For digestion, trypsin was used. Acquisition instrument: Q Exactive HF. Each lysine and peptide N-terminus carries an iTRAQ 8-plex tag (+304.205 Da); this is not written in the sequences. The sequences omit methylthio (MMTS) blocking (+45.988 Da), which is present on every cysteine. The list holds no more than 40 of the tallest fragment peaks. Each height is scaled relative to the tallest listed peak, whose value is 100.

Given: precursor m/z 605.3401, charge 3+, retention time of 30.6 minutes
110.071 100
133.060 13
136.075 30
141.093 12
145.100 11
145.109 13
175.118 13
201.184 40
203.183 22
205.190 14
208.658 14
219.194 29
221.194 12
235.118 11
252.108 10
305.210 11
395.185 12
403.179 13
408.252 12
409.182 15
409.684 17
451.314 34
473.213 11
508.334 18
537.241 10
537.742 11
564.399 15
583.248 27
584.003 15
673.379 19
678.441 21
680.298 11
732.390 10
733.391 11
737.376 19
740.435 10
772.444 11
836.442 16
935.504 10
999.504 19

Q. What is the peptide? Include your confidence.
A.
1. M(+15.99)GVEVYHNLK (near certain)

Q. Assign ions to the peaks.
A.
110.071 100 imm H
133.060 13 ?
136.075 30 imm Y
141.093 12 ?
145.100 11 ?
145.109 13 ?
175.118 13 ?
201.184 40 ?
203.183 22 ?
205.190 14 ?
208.658 14 ?
219.194 29 ?
221.194 12 ?
235.118 11 ?
252.108 10 ?
305.210 11 cleaved tag
395.185 12 ?
403.179 13 ?
408.252 12 y4++
409.182 15 ?
409.684 17 ?
451.314 34 y1
473.213 11 ?
508.334 18 ?
537.241 10 ?
537.742 11 ?
564.399 15 y2
583.248 27 ?
584.003 15 prec-CH4SO+++
673.379 19 b4-CH4SO
678.441 21 y3
680.298 11 ?
732.390 10 ?
733.391 11 ?
737.376 19 b4
740.435 10 ?
772.444 11 b5-CH4SO
836.442 16 b5
935.504 10 b6-CH4SO
999.504 19 b6

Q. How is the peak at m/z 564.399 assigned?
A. m/z 564.399 is y2: the last 2 residues (LK), charge 1+.